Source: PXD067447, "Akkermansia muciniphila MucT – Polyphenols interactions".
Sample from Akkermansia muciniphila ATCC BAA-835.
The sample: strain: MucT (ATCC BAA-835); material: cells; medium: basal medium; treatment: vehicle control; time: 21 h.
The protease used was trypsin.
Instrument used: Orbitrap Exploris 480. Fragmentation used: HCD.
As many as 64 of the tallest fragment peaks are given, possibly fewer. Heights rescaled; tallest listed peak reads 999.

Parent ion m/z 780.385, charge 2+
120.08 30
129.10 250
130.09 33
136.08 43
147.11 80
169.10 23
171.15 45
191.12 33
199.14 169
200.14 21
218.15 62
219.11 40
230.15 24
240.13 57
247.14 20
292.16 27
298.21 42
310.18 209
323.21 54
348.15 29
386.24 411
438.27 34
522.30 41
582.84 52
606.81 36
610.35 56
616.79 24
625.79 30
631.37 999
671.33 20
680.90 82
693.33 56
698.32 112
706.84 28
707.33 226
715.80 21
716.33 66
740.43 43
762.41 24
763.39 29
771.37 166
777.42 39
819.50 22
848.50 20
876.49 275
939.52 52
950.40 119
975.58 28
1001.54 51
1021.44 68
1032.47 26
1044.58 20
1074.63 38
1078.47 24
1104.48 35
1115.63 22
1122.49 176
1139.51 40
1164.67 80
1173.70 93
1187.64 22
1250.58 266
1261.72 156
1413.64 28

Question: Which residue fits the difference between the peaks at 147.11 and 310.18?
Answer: The peaks are 163.07 apart, matching tyrosine (Y) with residue mass 163.06.

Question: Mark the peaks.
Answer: 120.08: imm F; 129.10: y1-H2O; 130.09: y1-NH3; 136.08: imm Y; 147.11: y1; 191.12: a2; 219.11: b2; 292.16: y2-H2O; 310.18: y2; 348.15: b3; 438.27: y3; 606.81: y10 2+; 610.35: y5; 616.79: b11-H2O 2+; 625.79: b11 2+; 671.33: y11 2+; 698.32: b12-H2O 2+; 706.84: y12 2+; 707.33: b12 2+; 771.37: prec-H2O 2+; 950.40: b8; 1021.44: b9; 1104.48: b10-H2O; 1122.49: b10; 1250.58: b11; 1413.64: b12

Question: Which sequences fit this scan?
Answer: FAEMAREDATKYK
ID confidence: confident, 99%
Another precursor seems to contribute: VVVPPKGAAPSAVPAAK [z=2] - 199.14: b2; 218.15: y2; 298.21: b3; 386.24: y4; 740.43: y8; 819.50: b9; 939.52: y11; 1074.63: b12; 1164.67: y13; 1173.70: b13; 1261.72: y14